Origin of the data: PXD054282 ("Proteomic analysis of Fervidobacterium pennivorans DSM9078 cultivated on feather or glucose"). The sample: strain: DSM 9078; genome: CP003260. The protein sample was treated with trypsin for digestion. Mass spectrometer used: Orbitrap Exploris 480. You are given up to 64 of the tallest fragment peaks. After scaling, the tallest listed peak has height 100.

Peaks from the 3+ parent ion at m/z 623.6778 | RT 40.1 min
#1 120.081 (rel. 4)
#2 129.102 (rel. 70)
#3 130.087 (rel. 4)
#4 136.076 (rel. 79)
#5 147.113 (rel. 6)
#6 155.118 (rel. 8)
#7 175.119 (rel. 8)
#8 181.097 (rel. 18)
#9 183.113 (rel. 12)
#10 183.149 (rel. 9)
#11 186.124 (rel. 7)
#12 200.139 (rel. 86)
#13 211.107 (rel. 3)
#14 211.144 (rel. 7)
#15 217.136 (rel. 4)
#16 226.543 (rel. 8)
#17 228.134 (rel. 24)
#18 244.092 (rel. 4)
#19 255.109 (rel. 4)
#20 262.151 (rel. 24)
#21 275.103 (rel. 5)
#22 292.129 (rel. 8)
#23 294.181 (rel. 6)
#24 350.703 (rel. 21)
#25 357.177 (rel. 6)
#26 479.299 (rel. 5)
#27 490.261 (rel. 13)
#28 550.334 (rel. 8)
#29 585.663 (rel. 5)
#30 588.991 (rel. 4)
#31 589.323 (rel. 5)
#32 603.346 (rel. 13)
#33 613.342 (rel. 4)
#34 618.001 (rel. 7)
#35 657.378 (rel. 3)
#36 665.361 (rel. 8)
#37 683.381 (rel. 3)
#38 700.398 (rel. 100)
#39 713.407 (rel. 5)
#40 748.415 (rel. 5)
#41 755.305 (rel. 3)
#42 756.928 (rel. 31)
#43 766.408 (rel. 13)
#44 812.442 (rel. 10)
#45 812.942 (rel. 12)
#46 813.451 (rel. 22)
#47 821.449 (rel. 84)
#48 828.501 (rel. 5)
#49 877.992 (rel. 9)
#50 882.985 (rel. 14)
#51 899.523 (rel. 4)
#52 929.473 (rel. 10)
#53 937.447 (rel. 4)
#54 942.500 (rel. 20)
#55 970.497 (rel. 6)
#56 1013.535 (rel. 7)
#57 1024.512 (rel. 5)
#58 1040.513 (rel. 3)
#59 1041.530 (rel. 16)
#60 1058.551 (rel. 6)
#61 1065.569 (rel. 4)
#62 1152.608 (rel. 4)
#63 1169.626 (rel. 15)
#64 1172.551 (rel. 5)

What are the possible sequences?
NLESIREQAKPLVESR
Chance of being right: 99%
Other contenders: nothing close

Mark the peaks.
y1 175.12, y2 262.15, y4 490.26, y5 603.35, y6 700.40, y6^2 350.70, y7 828.50, y8 899.52, y13^2 756.93, y14^2 821.45, y15^2 877.99, y15^3 585.66, b2 228.13, b3 357.18, b8 970.50, b9 1041.53, b10 1169.63, y13-NH3^2 748.42, y14-H2O^2 812.44, y14-NH3^2 812.94, b2-NH3 211.11, b9-NH3 1024.51, b10-NH3 1152.61, a2 200.14, a8 942.50, a9 1013.54, prec-NH3^3 618.00, int. PL-CO 183.15, int. PL 211.14, y14-NH3^2 iso1 813.45
Likely also present: YQNGTMDQYTDAGKFK (3+, m/z 622.95): y1 147.11, b2 292.13, y2 294.18, y4 479.30, y5 550.33, y6 665.36, y7 766.41, y8 929.47, y10 1172.55